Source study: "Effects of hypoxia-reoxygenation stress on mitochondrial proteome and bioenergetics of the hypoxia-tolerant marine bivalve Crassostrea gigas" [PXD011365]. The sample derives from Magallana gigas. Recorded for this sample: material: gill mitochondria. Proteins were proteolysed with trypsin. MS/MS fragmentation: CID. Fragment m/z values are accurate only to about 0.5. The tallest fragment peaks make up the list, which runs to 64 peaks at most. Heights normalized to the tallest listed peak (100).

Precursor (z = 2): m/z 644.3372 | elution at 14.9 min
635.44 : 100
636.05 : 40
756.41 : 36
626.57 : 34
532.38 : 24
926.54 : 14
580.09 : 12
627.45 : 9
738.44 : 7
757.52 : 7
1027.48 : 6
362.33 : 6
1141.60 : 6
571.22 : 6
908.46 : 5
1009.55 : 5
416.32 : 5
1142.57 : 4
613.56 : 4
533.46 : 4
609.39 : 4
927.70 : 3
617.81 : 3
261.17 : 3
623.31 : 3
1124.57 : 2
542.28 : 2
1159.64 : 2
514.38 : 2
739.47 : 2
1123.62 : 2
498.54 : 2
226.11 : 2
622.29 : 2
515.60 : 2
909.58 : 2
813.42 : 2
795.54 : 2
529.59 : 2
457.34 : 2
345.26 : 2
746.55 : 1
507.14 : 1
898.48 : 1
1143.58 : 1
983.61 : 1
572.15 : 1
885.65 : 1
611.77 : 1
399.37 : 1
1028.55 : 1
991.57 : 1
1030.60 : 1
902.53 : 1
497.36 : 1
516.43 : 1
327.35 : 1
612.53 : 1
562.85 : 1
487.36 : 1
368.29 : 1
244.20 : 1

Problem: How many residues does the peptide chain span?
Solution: Peptide length = 11 residues.

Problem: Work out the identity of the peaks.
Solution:
261.17 → y2 +NK
362.33 → y3 +T
532.38 → y5 +GL
580.09 → y10 2+
542.28 → b4
756.41 → b6 +VD
926.54 → b8 +GL
1027.48 → b9 +T
623.31 → b5-H2O
738.44 → b6-H2O
908.46 → b8-H2O
1009.55 → b9-H2O
1123.62 → b10-H2O
1124.57 → b10-NH3
635.44 → parent-H2O 2+
533.46 → y5 iso1
757.52 → b6 iso1
927.70 → b8 iso1
1028.55 → b9 iso1

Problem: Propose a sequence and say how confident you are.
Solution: EQQRVDGLTNK, 99%

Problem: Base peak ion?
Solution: m/z 635.44: parent-H2O 2+, the whole peptide after loss of water.

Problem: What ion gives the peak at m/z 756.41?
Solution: At m/z 756.41 the ion is b6, which denotes the first 6 residues (EQQRVD), charge 1+.

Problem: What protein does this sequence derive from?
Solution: UspA domain-containing protein (A0A8W8LQ90), residues 66 to 76.

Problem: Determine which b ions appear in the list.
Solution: b4, b6, b8 and b9.